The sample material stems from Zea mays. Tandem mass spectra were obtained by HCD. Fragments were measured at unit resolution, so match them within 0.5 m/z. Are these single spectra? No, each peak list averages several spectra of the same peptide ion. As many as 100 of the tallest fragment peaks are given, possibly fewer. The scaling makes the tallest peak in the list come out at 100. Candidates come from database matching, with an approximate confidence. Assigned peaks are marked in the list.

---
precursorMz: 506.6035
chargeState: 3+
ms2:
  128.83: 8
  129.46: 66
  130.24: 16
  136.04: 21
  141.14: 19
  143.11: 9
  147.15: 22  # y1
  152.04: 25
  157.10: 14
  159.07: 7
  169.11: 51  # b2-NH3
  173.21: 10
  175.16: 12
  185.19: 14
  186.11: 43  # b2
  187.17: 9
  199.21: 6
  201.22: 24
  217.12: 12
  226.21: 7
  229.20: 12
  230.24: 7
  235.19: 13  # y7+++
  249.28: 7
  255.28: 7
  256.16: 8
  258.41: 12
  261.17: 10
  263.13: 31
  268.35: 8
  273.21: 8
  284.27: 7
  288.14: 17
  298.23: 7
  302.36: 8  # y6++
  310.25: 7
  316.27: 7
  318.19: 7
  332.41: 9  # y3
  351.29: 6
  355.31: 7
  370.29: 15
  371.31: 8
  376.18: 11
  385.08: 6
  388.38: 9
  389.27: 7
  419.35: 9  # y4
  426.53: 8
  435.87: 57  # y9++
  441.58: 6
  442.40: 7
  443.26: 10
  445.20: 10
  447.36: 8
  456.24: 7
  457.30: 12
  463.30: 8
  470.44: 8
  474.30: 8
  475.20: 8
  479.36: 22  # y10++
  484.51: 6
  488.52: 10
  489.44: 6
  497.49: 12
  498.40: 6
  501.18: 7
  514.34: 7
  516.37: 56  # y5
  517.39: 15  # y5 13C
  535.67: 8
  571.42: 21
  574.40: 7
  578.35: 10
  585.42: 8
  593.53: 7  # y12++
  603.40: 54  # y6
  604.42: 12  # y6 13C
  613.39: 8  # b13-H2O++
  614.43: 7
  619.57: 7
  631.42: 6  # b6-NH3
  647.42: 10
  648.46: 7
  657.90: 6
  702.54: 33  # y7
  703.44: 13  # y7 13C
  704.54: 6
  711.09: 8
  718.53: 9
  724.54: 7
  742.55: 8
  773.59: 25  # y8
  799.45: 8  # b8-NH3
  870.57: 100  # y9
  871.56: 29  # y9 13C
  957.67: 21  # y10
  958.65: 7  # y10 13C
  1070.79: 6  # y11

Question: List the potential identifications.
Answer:
* GQFDLSPAVSPSGKK (prob. 0.99)

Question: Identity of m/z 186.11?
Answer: m/z: 186.11 | Ion: b2 | Description: the first 2 residues (GQ), charge 1+

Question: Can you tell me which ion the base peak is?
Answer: m/z 870.57 corresponds to y9, i.e. the last 9 residues (PAVSPSGKK), charge 1+.

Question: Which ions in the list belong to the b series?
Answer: b2.